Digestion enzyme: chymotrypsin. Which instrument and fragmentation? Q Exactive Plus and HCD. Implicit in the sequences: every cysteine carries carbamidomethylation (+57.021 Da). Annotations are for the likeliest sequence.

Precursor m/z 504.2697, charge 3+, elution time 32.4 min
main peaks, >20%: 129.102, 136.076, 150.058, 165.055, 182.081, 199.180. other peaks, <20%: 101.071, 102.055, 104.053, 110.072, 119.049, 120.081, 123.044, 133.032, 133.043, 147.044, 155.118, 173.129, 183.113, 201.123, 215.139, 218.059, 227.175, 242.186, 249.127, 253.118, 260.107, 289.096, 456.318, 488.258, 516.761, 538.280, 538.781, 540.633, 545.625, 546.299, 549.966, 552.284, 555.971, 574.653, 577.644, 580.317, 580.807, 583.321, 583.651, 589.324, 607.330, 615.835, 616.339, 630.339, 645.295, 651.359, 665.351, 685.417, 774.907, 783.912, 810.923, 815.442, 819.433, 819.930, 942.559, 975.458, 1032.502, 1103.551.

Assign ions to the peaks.
101.07 immonium Q, 102.06 immonium E, 133.04 immonium C(cam), 136.08 immonium Y, 182.08 y1, 199.18 a2, 218.06 CG internal, 227.18 b2, 242.19 IK internal, 253.12 y2, 260.11 VC internal, 289.10 CGA internal, 456.32 b4, 685.42 b6, 942.56 b8

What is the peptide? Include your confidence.
- LIKTTQKEVCGAY 0.99

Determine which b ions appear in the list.
b2, b4, b6 and b8.

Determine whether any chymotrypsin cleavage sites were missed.
Cleavage was missed after L1, for a total of 1.

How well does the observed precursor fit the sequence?
Computed m/z 504.2693, giving +0.8 ppm error.